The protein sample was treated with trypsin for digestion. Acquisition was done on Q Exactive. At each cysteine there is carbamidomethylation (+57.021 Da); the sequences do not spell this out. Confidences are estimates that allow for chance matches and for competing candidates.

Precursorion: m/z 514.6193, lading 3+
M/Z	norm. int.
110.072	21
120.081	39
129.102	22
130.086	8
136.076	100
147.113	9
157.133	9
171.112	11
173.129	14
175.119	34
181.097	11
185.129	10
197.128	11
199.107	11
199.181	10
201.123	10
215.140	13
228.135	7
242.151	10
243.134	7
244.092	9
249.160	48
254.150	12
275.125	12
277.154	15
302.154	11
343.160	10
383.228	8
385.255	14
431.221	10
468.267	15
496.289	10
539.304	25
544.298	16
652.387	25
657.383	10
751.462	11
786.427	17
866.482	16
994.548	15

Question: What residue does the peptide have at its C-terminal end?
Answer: Arginine [R].

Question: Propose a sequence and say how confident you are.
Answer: YLATVQDVLAGHVR
Posterior probability: 99%

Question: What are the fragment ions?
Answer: [(110.07, "immonium H"), (136.08, "immonium Y"), (157.13, "int. LA-CO"), (173.13, "int. TV-CO"), (175.12, "y1"), (185.13, "int. LA"), (201.12, "int. TV"), (228.14, "int. VQ"), (242.15, "int. LAG"), (244.09, "int. QD"), (249.16, "a2"), (277.15, "b2"), (343.16, "int. VQD"), (468.27, "y4"), (539.30, "y5"), (652.39, "y6"), (751.46, "y7"), (866.48, "y8"), (994.55, "y9")]

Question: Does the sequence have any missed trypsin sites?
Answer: Missed sites: 0.